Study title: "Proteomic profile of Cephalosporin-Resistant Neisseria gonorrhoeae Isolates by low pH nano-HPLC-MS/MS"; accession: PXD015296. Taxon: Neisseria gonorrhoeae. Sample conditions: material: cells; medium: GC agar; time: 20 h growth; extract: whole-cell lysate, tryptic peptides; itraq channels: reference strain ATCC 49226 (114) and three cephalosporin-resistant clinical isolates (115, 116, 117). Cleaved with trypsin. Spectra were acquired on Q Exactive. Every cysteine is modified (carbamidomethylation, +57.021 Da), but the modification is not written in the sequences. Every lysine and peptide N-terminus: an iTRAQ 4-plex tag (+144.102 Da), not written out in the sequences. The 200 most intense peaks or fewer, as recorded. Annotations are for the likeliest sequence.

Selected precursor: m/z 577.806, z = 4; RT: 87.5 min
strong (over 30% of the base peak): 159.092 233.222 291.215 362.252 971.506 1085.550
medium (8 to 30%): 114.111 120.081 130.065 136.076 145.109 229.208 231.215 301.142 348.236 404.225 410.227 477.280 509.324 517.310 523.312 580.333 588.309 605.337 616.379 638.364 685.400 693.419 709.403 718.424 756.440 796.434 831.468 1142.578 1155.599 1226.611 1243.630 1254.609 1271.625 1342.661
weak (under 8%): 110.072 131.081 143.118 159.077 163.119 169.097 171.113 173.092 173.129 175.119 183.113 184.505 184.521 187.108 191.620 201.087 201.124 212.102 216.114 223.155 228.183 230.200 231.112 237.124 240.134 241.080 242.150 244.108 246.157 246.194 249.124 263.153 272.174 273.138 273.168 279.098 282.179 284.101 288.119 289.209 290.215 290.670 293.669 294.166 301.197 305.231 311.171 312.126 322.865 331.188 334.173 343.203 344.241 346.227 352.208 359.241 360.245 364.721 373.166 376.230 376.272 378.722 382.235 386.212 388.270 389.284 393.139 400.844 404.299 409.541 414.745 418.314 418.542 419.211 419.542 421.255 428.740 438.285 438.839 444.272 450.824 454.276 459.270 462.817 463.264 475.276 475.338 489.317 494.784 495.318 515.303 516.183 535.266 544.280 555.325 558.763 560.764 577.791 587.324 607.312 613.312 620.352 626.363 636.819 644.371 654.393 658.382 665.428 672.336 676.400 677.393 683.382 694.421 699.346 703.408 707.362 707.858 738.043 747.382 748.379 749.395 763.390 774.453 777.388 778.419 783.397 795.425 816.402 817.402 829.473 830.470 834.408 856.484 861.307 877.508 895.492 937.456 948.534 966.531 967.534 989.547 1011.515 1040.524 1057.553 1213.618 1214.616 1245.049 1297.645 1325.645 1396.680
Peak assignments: 291.215 is y1, 362.252 is y2, 509.324 is y3, 638.364 is y4, 709.403 is y5, 796.434 is y6, 895.492 is y7, 966.531 is y8, 273.168 is b1, 410.227 is b2, 523.312 is b3, 580.333 is b4, 290.670 is b4++, 693.419 is b5, 856.484 is b6, 428.740 is b6++, 971.506 is b7, 1085.550 is b8, 1271.625 is b9, 1342.661 is b10, 707.362 is b11++, 344.241 is y2-H2O, 620.352 is y4-H2O, 311.171 is y4-NH3++, 778.419 is y6-H2O, 948.534 is y8-H2O, 1254.609 is b9-NH3, 1325.645 is b10-NH3, 1396.680 is b11-NH3, 382.235 is a2, 495.318 is a3, 1057.553 is a8, 1243.630 is a9, 131.081 is internal SA-CO, 143.118 is internal IG-CO, 159.077 is internal SA, 169.097 is internal VS-H2O, 171.113 is internal IG, 173.092 is internal AE-CO, 187.108 is internal VS, 201.087 is internal AE, 242.150 is internal AAV, 279.098 is internal YD, 288.119 is internal SAE, 393.139 is internal YDN, 421.255 is internal HIGL, 110.072 is imm. H, 120.081 is imm. F, 136.076 is imm. Y, 159.092 is imm. W, 145.109 is intact tag, 114.111 is reporter ion, 694.421 is b5 13C, 967.534 is y8 13C
Call: QHIGLYDNWAAVSAEFAK
Reliability: very high, 99%
Other possibilities: none in contention
Modifications: only the fixed ones | Calculated mass: 2307.1892 Da | Cleavages seen: 17 of 17 | Neutral mass: 2307.195 Da | Order not fixed by the main ion series: none